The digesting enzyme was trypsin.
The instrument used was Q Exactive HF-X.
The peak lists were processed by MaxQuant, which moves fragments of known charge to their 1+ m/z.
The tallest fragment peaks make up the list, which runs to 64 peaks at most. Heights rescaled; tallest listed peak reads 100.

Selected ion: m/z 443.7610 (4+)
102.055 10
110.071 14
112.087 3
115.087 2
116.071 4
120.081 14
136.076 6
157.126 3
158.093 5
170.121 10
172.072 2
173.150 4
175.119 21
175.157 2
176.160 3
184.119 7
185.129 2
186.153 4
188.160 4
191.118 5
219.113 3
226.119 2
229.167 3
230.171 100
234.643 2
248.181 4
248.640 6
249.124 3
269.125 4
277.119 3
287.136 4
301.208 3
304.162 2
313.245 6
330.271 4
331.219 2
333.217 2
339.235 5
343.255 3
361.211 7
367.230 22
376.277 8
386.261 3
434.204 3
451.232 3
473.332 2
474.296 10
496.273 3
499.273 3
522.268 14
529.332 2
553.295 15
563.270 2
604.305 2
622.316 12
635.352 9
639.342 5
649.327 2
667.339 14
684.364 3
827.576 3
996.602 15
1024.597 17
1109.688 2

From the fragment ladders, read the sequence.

The neutral mass of the precursor (m/z 443.7610, 4+) is 1771.015 Da.

From the C-terminus, the y series, with water plus one proton (19.018) as its origin:
y1 175.119: +156.101 = R
y2 304.162: +129.043 = E
y3 451.232: +147.070 = F
y4 522.268: +71.036 = A
y5 635.352: +113.084 = L/I
From the last y ion to the whole peptide (MH+): 1136.67 = a stretch of undetermined residues

For the b series, read from the N-terminus and start from a proton (1.007):
b1 367.230: +366.223 = H with the terminal +229.16
b2 496.273: +129.043 = E
b3 553.295: +57.022 = G
b4 667.339: +114.044 = N
b5 1024.597: +357.258 = K(+229.16)

From b 1024.597, y 635.352 and the neutral mass: 113.08 = L/I

(tmt)-HEGNK(tmt)IIAFER matches; calculated mass 1771.015 Da. Note that the steps do not separate L from I.

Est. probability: 99%
Labelled peaks: y1 = 175.119 | y2 = 304.162 | y3 = 451.232 | y3++ = 226.119 | y4 = 522.268 | y5 = 635.352 | b1 = 367.230 | b1++ = 184.119 | b2 = 496.273 | b2++ = 248.640 | b3 = 553.295 | b4 = 667.339 | b5 = 1024.597 | y1-NH3 = 158.093 | y2-NH3 = 287.136 | y3-NH3 = 434.204 | b4-H2O = 649.327 | a1 = 339.235 | a4 = 639.342 | a5 = 996.602 | internal-GNK(tmt) = 529.332 | E immonium = 102.055 | H immonium = 110.071 | R-NH3 immonium = 112.087 | F immonium = 120.081 | intact tag = 230.171